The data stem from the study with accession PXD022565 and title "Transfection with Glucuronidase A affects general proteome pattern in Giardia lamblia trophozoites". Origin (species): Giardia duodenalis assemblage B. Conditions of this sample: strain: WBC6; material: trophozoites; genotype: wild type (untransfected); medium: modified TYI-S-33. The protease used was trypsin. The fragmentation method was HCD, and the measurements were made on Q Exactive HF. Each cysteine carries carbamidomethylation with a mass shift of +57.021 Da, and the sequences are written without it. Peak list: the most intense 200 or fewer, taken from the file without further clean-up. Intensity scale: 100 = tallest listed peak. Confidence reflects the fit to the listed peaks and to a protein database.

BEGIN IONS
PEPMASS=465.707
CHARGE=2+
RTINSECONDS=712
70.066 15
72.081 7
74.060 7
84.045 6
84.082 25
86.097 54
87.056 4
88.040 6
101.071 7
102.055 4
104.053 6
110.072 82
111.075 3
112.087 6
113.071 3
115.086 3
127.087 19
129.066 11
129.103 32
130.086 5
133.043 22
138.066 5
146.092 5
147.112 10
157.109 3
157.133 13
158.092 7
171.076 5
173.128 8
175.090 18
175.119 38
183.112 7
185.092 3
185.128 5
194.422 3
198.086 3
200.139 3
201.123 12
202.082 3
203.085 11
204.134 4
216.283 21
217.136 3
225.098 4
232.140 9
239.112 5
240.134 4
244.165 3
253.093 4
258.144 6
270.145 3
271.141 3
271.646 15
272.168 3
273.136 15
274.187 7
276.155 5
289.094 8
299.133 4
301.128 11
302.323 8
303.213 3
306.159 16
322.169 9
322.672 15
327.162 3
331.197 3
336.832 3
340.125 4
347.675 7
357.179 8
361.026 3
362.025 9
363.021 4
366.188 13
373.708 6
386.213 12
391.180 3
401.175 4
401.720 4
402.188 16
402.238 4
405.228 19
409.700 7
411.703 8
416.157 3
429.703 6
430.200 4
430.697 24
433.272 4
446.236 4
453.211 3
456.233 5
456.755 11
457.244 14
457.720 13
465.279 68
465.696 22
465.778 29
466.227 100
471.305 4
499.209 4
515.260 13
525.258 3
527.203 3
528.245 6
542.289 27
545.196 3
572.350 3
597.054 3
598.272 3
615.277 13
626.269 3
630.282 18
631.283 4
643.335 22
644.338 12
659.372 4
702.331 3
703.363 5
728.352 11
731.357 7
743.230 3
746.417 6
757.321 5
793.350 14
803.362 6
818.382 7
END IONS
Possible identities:
  HYDEPNR (99%)
Chemical formula: C39H55N13O14
Theoretical neutral mass: 929.3991 Da
Share of listed intensity explained: 20%
Neutral mass: 929.399 Da
Order not fixed by the main ion series: P5-N6
Peaks accounted for: 70.066 Imm-P; 84.045 Imm-E-H2O; 87.056 Imm-N; 88.040 Imm-D; 102.055 Imm-E; 110.072 Imm-H; 111.075 Imm-H isotope; 112.087 Imm-R-NH3; 157.109 y1-H2O+; 158.092 y1-NH3+; 175.119 y1+; 273.136 a2+; 301.128 b2+; 386.213 y3+; 416.157 b3+; 515.260 y4+; 545.196 b4+; 630.282 y5+; 631.283 y5+ isotope; 793.350 y6+